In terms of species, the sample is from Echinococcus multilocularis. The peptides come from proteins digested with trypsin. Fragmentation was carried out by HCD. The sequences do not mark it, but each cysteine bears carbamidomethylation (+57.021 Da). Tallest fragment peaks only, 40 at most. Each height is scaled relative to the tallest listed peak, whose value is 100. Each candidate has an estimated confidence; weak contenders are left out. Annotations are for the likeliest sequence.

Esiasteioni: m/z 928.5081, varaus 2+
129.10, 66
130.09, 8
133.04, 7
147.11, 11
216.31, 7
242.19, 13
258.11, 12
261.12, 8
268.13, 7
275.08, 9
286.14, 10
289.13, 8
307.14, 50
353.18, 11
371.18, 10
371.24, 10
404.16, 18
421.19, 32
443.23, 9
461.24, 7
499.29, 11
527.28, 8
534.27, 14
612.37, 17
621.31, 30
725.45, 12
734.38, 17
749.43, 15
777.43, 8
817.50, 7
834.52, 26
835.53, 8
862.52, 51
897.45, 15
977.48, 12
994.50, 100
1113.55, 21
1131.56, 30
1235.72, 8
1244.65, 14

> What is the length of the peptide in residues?
The peptide has 15 residues.

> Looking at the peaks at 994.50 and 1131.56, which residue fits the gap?
The residue matching the gap of 137.06 is histidine (H), residue mass 137.06.

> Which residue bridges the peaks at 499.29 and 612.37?
The gap comes to 113.08. The residue that fits is leucine or isoleucine (L/I), residue mass 113.08.

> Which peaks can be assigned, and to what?
- y1, 147.11
- y2, 307.14
- y3, 421.19
- y4, 534.27
- y5, 621.31
- y6, 734.38
- y7, 897.45
- y8, 994.50
- y9, 1131.56
- y10, 1244.65
- b2, 242.19
- b4, 499.29
- b5, 612.37
- b6, 725.45
- b7, 862.52
- b10, 1235.72
- y1-H2O, 129.10
- y1-NH3, 130.09
- y2-H2O, 289.13
- y3-NH3, 404.16
- y8-NH3, 977.48
- y9-H2O, 1113.55
- a7, 834.52
- EQ internal, 258.11
- PY internal, 261.12
- NC internal, 275.08
- PYLS internal, 461.24
- C(cam) immonium, 133.04

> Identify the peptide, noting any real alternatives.
IKEQLLHPYLSLNCK
P(correct): 99%

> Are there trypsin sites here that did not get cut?
1; cleavage was missed after K2.

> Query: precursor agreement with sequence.
m/z (calc) = 928.5086; error = -0.5 ppm.

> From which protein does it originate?
Isocitrate dehydrogenase [NADP] (EmuJ_001068500, A0A068YDW6), residues 37 to 51; it is shared, with other genes numbering 1.

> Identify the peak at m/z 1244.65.
Assignment for m/z 1244.65: y10, i.e. the last 10 residues (LHPYLSLNCK), charge 1+.